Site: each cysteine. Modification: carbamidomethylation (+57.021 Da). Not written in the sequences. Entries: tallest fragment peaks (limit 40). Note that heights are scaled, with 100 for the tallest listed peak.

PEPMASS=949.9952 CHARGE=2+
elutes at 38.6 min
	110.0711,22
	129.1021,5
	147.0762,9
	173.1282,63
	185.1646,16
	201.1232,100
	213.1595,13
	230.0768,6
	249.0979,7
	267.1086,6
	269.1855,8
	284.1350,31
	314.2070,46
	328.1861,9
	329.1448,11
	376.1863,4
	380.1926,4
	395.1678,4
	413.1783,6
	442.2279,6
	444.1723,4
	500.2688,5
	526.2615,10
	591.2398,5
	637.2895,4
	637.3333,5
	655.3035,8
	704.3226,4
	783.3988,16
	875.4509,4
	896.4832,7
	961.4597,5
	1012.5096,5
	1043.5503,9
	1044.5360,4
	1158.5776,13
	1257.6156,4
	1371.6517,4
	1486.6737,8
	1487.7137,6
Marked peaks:
147.0762	y1 +Q
284.1350	y2 +H
413.1783	y3 +E
526.2615	y4 +L
655.3035	y5 +E
783.3988	y6 +K
896.4832	y7 +L
1043.5503	y8 +F
1158.5776	y9 +D
201.1232	b2 +TV
314.2070	b3 +L
267.1086	y2-17
395.1678	y3-18
637.2895	y5-18
173.1282	a2
185.1646	int. VL-28
213.1595	int. VL
230.0768	int. DN
328.1861	int. LVD
329.1448	int. VDN
376.1863	int. DFL
380.1926	int. LEH
442.2279	int. LVDN
444.1723	int. DNVD
500.2688	int. KELE
110.0711	imm. H
Top hit: TVLVDNVDFLKELEHQ (prob. 99%)
Molecular formula: C85H135N21O28
Calculated mass: 1897.9785 Da
Protein: lactoylglutathione lyase (LOC111012317, A0A6J1CME7)
Measured neutral mass: 1897.976 Da
Cleavage: one end was not made by the enzyme

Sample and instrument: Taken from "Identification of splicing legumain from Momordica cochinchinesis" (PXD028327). The specimen is from Momordica cochinchinensis. Proteolysis was carried out with trypsin. Fragmentation: HCD; instrument: LTQ Orbitrap Elite.